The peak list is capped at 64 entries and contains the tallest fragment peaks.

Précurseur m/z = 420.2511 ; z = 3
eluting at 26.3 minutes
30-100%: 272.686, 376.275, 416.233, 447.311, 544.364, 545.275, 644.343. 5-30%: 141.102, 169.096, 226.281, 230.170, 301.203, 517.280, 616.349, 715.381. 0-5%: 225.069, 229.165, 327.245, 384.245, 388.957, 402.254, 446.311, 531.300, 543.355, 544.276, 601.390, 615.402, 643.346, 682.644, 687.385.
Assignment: (tmt)-ADEVAPAK(tmt), 0.99
Modified residues: a TMT 6/10/11-plex tag on the N-terminus and a TMT 6/10/11-plex tag on K8
Monoisotopic mass: 1257.7334 Da
Mass error: -1.6 ppm
Explained intensity: 94%
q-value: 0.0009
From protein: ATP-citrate synthase (ACLY, P53396)
Protein's organism: Homo sapiens
Observed mass: 1257.731 Da
Order taken from the database: none
Peak identities: 545.275: b3, 447.311: y2, 544.364: y3, 376.275: y1, 644.343: b4, 272.686: y3²⁺, 416.233: b2, 230.170: tag ion, 517.280: a3, 616.349: a4, 141.102: internal-AP-CO, 715.381: b5, 301.203: b1, 169.096: internal-AP, 615.402: y4, 687.385: a5

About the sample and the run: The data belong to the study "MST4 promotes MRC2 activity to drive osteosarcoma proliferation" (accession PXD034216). Source species: Homo sapiens. Sample details: strain: SaOS-2; material: osteosarcoma cells; tmt mix: MST4 overexpression and empty vector control, three replicates each. The peptides result from digestion with trypsin. Fragmentation by HCD; spectra measured on Orbitrap Fusion.